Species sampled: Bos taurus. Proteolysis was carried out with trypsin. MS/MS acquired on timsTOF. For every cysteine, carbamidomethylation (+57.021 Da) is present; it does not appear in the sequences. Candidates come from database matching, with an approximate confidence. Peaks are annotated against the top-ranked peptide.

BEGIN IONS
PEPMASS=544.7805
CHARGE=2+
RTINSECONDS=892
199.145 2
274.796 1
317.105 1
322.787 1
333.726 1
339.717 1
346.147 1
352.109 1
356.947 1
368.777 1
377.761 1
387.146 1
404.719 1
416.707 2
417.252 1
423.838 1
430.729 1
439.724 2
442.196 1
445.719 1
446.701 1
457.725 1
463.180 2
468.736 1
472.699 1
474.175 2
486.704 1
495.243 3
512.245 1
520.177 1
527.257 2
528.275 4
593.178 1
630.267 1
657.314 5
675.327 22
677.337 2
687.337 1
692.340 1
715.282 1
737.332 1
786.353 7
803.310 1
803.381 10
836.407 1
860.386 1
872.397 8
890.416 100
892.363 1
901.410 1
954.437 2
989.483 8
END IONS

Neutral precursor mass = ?
Neutral mass = 2 × (m/z − 1.00728) = 1087.546 Da.

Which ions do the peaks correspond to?
417.252 → y3
675.327 → y5
803.381 → y6
890.416 → y7
445.719 → y7 2+
989.483 → y8
495.243 → y8 2+
199.145 → b2
528.275 → y4-H2O
657.314 → y5-H2O
786.353 → y6-NH3
872.397 → y7-H2O
387.146 → int. QEE

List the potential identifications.
  VVSQEEIER - 99%

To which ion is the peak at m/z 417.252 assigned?
m/z 417.252: y3, the last 3 residues (IER), charge 1+.

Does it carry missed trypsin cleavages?
Missed cleavages: none.